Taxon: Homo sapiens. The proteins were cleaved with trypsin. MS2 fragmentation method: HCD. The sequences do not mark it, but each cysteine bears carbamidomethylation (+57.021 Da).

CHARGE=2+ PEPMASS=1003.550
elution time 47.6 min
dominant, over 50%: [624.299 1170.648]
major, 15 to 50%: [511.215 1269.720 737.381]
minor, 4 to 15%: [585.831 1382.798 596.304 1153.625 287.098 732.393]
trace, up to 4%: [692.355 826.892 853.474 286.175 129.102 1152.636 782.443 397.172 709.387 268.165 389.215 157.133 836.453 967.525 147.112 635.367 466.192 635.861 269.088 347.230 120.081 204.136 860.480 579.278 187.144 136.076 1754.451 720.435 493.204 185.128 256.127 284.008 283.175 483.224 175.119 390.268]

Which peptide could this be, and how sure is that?
#1 [-17.0265]-QIGDNLIVPGGVKTIEANGK (99%)

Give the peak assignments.
129.102: y1-18, 147.112: y1, 204.136: y2, 287.098: internal GDN, 389.215: y4, 397.172: b4, 493.204: b5-18, 511.215: b5, 585.831: y12^2, 596.304: a6, 624.299: b6, 635.367: y13^2, 709.387: a7, 732.393: y7, 737.381: b7, 836.453: b8, 860.480: y8, 1152.636: y12-18, 1153.625: y12-17, 1170.648: y12, 1269.720: y13, 1382.798: y14

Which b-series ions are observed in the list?
b4, b5, b6, b7 and b8.

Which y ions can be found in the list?
y1, y2, y4, y7, y8, y12, y13 and y14.

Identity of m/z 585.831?
It is y12^2 at m/z 585.831: the last 12 residues (PGGVKTIEANGK), charge 2+.